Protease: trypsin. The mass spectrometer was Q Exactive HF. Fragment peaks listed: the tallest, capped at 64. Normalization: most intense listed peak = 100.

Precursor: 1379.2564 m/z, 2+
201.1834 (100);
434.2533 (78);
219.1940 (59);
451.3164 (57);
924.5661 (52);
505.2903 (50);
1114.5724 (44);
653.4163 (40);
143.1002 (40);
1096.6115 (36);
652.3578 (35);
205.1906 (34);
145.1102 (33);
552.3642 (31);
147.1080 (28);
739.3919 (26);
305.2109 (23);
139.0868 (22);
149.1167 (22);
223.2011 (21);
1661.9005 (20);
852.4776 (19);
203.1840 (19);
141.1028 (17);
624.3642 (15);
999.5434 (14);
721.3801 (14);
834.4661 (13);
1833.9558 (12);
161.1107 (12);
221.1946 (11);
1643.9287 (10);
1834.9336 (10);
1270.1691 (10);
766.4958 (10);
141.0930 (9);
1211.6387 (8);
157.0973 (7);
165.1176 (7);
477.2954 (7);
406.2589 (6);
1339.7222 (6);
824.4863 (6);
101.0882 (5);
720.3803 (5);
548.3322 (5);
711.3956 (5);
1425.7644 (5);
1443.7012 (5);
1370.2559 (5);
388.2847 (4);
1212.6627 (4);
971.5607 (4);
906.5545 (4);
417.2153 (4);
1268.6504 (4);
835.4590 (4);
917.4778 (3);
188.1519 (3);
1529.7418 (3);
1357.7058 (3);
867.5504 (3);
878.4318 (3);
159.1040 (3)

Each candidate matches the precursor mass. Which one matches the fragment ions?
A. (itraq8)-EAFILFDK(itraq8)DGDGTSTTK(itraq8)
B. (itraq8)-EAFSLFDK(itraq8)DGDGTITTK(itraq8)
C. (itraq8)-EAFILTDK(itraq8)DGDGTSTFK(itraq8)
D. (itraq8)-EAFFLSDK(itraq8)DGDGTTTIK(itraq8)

B, sequence (itraq8)-EAFSLFDK(itraq8)DGDGTITTK(itraq8). The number of matched b and y ions is 6 for A, 19 for B, 4 for C and 15 for D.

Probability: 0.99
Interpreted peaks: y1 451.3164 | y2 552.3642 | y3 653.4163 | y4 766.4958 | y5 867.5504 | y6 924.5661 | y8 1096.6115 | y9 1211.6387 | y10 1643.9287 | b1 434.2533 | b2 505.2903 | b3 652.3578 | b4 739.3919 | b5 852.4776 | b6 999.5434 | b7 1114.5724 | b9 1661.9005 | b11 1833.9558 | b11++ 917.4778 | y6-H2O 906.5545 | b4-H2O 721.3801 | b5-H2O 834.4661 | a1 406.2589 | a2 477.2954 | a3 624.3642 | a4 711.3956 | a5 824.4863 | precursor-H2O++ 1370.2559 | internal-DK(itraq8) 548.3322 | internal-DK(itraq8)DG 720.3803 | cleaved tag 305.2109